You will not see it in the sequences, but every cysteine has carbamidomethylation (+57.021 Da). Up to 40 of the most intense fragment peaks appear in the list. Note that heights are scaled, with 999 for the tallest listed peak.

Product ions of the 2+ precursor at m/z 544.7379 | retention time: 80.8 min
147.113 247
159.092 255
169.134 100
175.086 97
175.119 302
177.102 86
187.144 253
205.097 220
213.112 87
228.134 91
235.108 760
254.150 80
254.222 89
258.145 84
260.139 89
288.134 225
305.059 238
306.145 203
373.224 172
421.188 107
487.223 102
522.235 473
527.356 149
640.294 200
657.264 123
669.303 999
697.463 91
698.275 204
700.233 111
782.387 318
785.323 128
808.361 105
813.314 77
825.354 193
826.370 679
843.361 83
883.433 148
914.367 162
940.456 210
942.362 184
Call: DFWDNLEK with a sodium ion in place of a proton (+21.982 Da) (unlocalised) [fairly confident, 90%]
Protein match: Apolipoprotein A-I (Apoa1, Q00623)
Position in protein: 93-100
Precursor neutral mass: 1087.461 Da
Peak assignments:
147.113 247 y1
159.092 255 immonium W
169.134 100 ?
175.086 97 ?
175.119 302 ?
177.102 86 ?
187.144 253 ?
205.097 220 ?
213.112 87 ?
228.134 91 ?
235.108 760 a2
254.150 80 ?
254.222 89 ?
258.145 84 y2-H2O
260.139 89 ?
288.134 225 ?
305.059 238 ?
306.145 203 ?
373.224 172 ?
421.188 107 a3
487.223 102 y7²⁺
522.235 473 ?
527.356 149 ?
640.294 200 y5
657.264 123 ?
669.303 999 ?
697.463 91 ?
698.275 204 ?
700.233 111 b5
782.387 318 ?
785.323 128 a6
808.361 105 y6-H2O
813.314 77 b6
825.354 193 ?
826.370 679 y6
843.361 83 ?
883.433 148 ?
914.367 162 a7
940.456 210 ?
942.362 184 b7

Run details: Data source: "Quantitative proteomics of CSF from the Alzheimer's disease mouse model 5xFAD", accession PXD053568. Organism: Mus musculus. The digestion used trypsin. Instrument: Q Exactive HF; fragmentation: HCD.